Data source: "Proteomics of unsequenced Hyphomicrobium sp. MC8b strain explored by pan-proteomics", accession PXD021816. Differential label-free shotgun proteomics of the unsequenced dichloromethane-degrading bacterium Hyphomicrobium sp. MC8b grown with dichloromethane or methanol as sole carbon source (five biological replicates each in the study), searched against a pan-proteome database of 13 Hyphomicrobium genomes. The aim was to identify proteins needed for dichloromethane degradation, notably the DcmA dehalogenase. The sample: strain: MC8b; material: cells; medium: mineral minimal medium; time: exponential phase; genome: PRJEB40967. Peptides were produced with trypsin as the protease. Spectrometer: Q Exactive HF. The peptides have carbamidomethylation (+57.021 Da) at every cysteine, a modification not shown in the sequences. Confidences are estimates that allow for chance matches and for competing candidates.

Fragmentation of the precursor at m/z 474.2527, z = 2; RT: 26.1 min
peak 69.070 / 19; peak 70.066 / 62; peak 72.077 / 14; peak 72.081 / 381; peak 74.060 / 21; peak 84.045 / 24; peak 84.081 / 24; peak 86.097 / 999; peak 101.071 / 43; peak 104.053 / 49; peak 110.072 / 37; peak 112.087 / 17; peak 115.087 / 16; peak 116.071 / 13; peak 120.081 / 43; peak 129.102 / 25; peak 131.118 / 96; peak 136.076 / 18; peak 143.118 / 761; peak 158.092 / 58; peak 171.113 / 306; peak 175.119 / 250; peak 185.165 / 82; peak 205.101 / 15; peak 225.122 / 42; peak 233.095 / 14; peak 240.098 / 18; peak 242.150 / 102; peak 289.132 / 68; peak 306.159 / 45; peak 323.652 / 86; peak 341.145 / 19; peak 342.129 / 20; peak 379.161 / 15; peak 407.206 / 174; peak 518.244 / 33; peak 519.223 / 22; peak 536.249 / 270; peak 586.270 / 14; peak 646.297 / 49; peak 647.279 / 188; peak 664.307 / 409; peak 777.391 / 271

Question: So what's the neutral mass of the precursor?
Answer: 946.491 Da, the result of (m/z minus 1.00728) times 2.

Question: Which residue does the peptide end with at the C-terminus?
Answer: Arginine, symbol R.

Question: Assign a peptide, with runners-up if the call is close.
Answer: AVIQETMR
Confidence in the match: 99%

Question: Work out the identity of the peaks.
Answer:
72.081: Imm-V
74.060: Imm-T
84.045: Imm-E-H2O
86.097: Imm-L/I
101.071: Imm-Q
104.053: Imm-M
112.087: Imm-R-NH3
143.118: a2
158.092: y1-NH3
171.113: b2
175.119: y1
205.101: internal-TM-CO
233.095: internal-TM
242.150: internal-IQ
289.132: y2-NH3
306.159: y2
323.652: y5-H2O(2+)
407.206: y3
518.244: y4-H2O
519.223: y4-NH3
536.249: y4
646.297: y5-H2O
647.279: y5-NH3
664.307: y5
777.391: y6

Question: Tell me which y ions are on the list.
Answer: y1, y2, y3, y4, y5 and y6.

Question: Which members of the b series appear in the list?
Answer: b2.

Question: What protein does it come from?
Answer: Cytochrome P450 (SAMN04488557_2831, A0A1I7NQ83, Hyphomicrobium facile), residues 316 to 323; the same sequence is also encoded elsewhere (other genes: 1).

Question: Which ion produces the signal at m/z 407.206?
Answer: m/z 407.206 is due to y3, that is, the last 3 residues (TMR), charge 1+.